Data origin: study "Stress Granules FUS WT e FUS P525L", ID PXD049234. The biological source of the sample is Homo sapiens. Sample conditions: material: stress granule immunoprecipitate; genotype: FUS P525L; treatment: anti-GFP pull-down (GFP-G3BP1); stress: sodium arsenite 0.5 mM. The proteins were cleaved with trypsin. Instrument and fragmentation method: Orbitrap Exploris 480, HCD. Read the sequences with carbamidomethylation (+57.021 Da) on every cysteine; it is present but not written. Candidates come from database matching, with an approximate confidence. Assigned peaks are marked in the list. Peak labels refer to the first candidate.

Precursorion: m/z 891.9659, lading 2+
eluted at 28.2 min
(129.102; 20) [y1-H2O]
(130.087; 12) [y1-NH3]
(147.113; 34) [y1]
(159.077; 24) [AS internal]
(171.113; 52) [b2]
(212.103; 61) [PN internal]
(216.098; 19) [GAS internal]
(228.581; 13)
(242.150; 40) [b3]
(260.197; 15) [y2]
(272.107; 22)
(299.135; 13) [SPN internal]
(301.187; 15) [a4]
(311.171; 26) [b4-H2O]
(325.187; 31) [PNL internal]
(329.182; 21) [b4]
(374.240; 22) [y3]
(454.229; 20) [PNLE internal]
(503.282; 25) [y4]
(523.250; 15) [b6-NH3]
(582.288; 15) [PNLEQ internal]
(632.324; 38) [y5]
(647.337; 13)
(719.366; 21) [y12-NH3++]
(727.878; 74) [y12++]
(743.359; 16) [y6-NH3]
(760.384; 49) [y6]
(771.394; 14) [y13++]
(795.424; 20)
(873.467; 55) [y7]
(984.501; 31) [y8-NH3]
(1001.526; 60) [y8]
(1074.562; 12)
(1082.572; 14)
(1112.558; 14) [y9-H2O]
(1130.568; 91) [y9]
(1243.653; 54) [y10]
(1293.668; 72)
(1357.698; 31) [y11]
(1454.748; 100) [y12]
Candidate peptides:
1) LGASPNLEQLQEENLK | 0.99
Modified residues: none; Formula: C76H127N21O28; Monoisotopic mass: 1781.9159 Da; Cleavages seen: 14 of 15; Organism: Homo sapiens; Termini: one end was not made by the enzyme